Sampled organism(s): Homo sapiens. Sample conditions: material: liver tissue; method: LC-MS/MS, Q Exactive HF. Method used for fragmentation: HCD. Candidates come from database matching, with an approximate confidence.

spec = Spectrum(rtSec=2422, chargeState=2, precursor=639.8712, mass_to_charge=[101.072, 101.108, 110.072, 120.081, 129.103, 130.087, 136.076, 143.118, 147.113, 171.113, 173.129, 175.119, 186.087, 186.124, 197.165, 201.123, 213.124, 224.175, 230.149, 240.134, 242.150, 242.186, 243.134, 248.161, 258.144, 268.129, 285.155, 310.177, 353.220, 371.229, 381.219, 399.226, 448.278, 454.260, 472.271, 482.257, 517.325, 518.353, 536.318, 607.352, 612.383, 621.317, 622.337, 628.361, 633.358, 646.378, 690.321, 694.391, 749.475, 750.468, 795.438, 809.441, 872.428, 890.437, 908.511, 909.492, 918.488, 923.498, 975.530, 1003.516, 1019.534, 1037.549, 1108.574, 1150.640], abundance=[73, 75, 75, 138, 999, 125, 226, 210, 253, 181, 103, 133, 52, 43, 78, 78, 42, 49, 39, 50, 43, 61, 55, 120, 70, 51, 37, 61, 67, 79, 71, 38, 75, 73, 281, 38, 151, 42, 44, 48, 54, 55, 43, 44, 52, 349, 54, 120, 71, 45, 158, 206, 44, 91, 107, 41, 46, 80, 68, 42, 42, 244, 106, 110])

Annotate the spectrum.
147.11 y1; 248.16 y2; 448.28 y4; 646.38 y6; 809.44 y7; 908.51 y8; 1037.55 y9; 1150.64 y10; 242.19 b2; 371.23 b3; 633.36 b5; 918.49 b8; 129.10 y1-H2O; 130.09 y1-NH3; 230.15 y2-H2O; 628.36 y6-H2O; 1019.53 y9-H2O; 224.18 b2-H2O; 353.22 b3-H2O; 101.11 a1; 399.23 PTSL internal; 136.08 immonium Y

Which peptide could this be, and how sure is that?
KLEVYPTSLTK
Estimated probability: 99%
Alternative assignments: none found

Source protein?
UDP-glucuronosyltransferase 2B10 (UGT2B10, P36537), residues 72 to 82 (shared; other genes: 3).

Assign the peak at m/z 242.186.
The peak at m/z 242.186 comes from b2, that is, the first 2 residues (KL), charge 1+.